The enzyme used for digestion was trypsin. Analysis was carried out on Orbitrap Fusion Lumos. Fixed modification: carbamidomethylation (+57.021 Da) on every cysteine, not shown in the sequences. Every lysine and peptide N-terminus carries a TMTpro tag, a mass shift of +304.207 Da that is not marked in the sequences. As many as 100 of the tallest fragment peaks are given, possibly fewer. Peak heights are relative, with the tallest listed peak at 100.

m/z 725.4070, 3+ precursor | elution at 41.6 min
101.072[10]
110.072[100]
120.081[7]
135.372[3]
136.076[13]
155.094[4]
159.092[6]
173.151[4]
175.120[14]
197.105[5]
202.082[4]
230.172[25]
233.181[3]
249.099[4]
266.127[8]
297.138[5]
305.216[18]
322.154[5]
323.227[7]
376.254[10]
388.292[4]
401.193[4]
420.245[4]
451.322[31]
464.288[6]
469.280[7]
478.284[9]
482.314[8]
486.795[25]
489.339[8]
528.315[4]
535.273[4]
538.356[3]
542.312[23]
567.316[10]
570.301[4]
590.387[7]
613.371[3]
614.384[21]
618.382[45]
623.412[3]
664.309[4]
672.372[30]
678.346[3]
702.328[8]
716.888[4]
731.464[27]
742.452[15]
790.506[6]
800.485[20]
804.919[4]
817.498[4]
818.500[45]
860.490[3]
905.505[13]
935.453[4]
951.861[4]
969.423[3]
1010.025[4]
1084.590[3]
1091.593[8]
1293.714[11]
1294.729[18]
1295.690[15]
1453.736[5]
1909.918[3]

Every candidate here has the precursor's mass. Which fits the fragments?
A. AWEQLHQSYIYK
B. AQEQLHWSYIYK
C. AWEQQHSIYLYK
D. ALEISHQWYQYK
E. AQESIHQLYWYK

Result: D, ALEISHQWYQYK. Count of matched b and y ions: 3 for A, 3 for B, 3 for C, 13 for D and 3 for E.

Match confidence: firm
Annotation:
451.322  y1
614.384  y2
742.452  y3
905.505  y4
1091.593  y5
376.254  b1
489.339  b2
618.382  b3
731.464  b4
818.500  b5
478.284  b6 2+
542.312  b7 2+
716.888  b9 2+
800.485  b5-H2O
469.280  b6-H2O 2+
590.387  a3
790.506  a5
266.127  int. HQ
101.072  imm. Q
110.072  imm. H
136.076  imm. Y
159.092  imm. W
305.216  whole tag